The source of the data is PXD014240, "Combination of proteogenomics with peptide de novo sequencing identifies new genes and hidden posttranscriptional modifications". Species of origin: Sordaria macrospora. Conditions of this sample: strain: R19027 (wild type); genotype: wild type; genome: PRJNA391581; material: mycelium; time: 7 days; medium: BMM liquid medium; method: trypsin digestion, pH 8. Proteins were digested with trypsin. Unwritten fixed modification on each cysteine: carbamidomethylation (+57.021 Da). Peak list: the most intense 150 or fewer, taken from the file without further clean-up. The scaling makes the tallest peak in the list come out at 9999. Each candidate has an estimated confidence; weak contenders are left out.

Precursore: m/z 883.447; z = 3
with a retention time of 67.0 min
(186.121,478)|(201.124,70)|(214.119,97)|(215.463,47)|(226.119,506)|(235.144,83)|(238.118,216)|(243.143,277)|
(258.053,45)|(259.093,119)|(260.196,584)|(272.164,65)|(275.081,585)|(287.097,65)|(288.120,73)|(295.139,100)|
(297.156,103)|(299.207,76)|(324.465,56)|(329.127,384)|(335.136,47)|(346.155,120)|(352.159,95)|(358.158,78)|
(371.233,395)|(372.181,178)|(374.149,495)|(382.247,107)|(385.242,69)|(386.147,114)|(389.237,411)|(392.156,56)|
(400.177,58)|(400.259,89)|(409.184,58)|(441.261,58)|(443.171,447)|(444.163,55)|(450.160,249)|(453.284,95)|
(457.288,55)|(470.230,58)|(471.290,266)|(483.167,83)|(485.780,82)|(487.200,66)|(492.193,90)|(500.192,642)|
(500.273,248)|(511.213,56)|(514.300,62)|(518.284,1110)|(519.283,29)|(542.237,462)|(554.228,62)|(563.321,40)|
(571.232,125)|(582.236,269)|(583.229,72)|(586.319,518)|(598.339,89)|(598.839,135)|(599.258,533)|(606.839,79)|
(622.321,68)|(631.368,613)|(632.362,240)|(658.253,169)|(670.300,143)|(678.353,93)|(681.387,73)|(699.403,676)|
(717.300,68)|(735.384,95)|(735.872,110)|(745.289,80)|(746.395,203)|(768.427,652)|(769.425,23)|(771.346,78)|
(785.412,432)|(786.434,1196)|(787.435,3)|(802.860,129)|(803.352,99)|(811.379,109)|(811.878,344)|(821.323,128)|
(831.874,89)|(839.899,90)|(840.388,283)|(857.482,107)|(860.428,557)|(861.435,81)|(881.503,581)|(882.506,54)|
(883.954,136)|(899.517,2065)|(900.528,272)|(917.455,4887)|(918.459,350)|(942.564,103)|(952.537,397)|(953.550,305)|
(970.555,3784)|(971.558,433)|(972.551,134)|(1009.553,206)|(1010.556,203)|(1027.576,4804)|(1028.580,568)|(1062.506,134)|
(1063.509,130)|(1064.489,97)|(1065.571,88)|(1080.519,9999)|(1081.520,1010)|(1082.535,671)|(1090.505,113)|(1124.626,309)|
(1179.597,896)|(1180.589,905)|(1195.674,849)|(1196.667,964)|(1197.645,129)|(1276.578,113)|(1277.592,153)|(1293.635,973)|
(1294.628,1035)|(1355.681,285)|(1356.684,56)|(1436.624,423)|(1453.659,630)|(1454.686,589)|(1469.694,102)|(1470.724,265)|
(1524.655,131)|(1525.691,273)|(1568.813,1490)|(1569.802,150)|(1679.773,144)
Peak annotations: 260.196: y2 +LK; 389.237: y3 +E; 518.284: y4 +E; 631.368: y5 +I; 746.395: y6 +D; 860.428: y7 +N; 917.455: y8 +G; 1080.519: y9 +Y; 1179.597: y10 +V; 1293.635: y11 +N; 1453.659: y12 +C; 811.379: y14^2+ +PA; 839.899: y15^2+ +G; 186.121: b2 +KG; 299.207: b3 +L; 400.259: b4 +T; 471.290: b5 +A; 586.319: b6 +D; 699.403: b7 +L; 786.434: b8 +S; 899.517: b9 +L; 970.555: b10 +A; 485.780: b10^2+; 1027.576: b11 +G; 514.300: b11^2+; 1124.626: b12 +P; 1195.674: b13 +A; 598.339: b13^2+; 1355.681: b14 +C; 678.353: b14^2+; 735.384: b15^2+ +N; 1568.813: b16 +V; 371.233: y3-H2O; 500.273: y4-H2O; 1062.506: y9-H2O; 1436.624: y12-NH3; 802.860: y14-NH3^2+; 382.247: b4-H2O; 453.284: b5-H2O; 681.387: b7-H2O; 768.427: b8-H2O; 881.503: b9-H2O; 441.261: b9-H2O^2+; 952.537: b10-H2O; 1009.553: b11-H2O; 942.564: a10; 201.124: int. LS; 214.119: int. NV; 226.119: int. AGP; 259.093: int. EE; 275.081: int. CN; 287.097: int. GND; 288.120: int. TAD; 297.156: int. AGPA; 329.127: int. PAC; 335.136: int. YGN; 358.158: int. DIE; 374.149: int. CNV; 385.242: int. LSLA; 386.147: int. GPAC; 443.171: int. PACN; 450.160: int. YGND; 487.200: int. DIEE; 542.237: int. PACNV; 519.283: y4 iso1; 769.425: b8-H2O iso1; 787.435: b8 iso1; 861.435: y7 iso1; 882.506: b9-H2O iso1; 900.528: b9 iso1; 918.459: y8 iso1; 971.558: b10 iso1; 1010.556: b11-H2O iso1; 1028.580: b11 iso1; 1063.509: y9-H2O iso1; 1081.520: y9 iso1; 1294.628: y11 iso1; 1356.684: b14 iso1
Putative peptide: KGLTADLSLAGPACNVYGNDIEELK
P(correct): 0.99
Alternative assignments: none in contention
Explained intensity: 81%
Bonds covered: 22 of 24
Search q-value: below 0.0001
Protein match: alpha-glucosidase (SMACR_05780, A0A8S8ZEP9)
Protein positions: 279-303
Species: Sordaria macrospora
Precursor neutral mass: 2647.319 Da
Order not fixed by the main ion series: K1-G2, L24-K25